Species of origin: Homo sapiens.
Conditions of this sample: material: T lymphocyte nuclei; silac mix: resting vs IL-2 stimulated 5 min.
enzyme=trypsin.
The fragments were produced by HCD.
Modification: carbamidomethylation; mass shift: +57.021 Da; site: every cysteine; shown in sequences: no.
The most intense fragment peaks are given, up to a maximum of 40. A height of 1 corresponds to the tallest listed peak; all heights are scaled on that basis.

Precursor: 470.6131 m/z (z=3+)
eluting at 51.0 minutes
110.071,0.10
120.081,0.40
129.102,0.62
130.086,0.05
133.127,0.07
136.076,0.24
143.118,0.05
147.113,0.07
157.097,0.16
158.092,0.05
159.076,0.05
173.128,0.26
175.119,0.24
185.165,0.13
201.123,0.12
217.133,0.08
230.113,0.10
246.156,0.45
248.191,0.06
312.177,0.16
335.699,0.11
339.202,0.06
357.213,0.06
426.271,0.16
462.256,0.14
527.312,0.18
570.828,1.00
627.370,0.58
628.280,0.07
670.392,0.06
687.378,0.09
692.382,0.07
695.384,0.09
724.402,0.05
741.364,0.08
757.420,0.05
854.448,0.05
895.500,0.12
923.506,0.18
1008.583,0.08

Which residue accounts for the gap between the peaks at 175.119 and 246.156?
The peaks are 71.037 apart, matching alanine (A) with residue mass 71.037.

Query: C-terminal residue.
Arginine (R).

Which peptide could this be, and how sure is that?
1. GVISIPRLQAEAR (confidence 0.99)

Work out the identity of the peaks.
570.828: y10^2+
129.102: a2
627.370: y11^2+
246.156: y2
173.128: int(IS-28)
175.119: y1
923.506: y8-17
527.312: y9^2+
157.097: b2
462.256: y8-17^2+
201.123: int(IS)
695.384: int(PRLQAE)
687.378: y6
339.202: b4-18
357.213: b4
158.092: y1-17